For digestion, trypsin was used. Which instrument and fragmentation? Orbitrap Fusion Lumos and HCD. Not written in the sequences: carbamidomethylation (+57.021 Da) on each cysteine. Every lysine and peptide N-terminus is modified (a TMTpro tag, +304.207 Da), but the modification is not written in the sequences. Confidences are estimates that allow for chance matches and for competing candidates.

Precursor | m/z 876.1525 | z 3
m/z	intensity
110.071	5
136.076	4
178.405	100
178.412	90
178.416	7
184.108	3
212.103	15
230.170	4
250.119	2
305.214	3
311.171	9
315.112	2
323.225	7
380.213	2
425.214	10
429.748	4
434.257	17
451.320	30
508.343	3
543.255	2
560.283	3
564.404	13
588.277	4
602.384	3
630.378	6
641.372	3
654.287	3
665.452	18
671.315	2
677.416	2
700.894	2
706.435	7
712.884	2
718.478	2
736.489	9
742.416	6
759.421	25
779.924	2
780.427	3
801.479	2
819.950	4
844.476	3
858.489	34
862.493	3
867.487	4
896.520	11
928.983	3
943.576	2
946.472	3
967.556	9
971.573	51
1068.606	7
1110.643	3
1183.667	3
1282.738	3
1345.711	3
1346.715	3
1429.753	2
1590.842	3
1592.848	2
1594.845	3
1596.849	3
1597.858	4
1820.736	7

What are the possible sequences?
EPVEVLPNVNYTACATLK
Confidence: 99%

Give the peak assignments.
451.320 y1, 564.404 y2, 665.452 y3, 736.489 y4, 896.520 y5, 967.556 y6, 1345.711 y9, 434.257 b1, 630.378 b3, 759.421 b4, 858.489 b5, 971.573 b6, 718.478 y4-H2O, 602.384 a3, 943.576 a6, 184.108 internal-PN-CO, 212.103 internal-PN, 311.171 internal-PNV, 425.214 internal-PNVN, 588.277 internal-PNVNY, 136.076 imm. Y, 305.214 intact tag, 1346.715 y9+i

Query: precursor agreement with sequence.
From the calculated m/z, 876.1517, an error of +0.9 ppm follows.

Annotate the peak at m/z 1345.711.
You are looking at y9 at m/z 1345.711, which corresponds to the last 9 residues (NYTACATLK), charge 1+.

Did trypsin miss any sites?
No missed cleavages.

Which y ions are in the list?
y1, y2, y3, y4, y5, y6 and y9.